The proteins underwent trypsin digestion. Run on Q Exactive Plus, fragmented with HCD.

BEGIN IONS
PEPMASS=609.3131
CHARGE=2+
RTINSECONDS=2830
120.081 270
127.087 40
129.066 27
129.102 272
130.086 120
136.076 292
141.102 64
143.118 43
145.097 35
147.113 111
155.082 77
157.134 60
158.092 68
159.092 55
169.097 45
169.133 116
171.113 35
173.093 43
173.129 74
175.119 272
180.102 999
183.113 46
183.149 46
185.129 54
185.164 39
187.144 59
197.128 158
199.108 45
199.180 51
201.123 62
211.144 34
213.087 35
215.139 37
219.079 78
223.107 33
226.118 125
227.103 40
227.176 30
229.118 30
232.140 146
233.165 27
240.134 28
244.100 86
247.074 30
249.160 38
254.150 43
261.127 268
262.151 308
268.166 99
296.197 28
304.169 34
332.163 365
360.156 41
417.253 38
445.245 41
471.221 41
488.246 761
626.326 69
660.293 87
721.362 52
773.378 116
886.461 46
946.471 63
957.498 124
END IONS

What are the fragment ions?
158.092 y1-NH3 | 175.119 y1 | 197.128 b2-CH4SO | 261.127 b2 | 262.151 y2 | 268.166 b3-CH4SO | 304.169 a3 | 332.163 b3 | 417.253 a4 | 445.245 b4 | 471.221 y4-NH3 | 488.246 y4 | 660.293 y6 | 773.378 y7 | 886.461 y8 | 957.498 y9

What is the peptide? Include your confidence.
LM(ox)ALLGDPESR
Probability correct: 99%

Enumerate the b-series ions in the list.
b2, b3 and b4.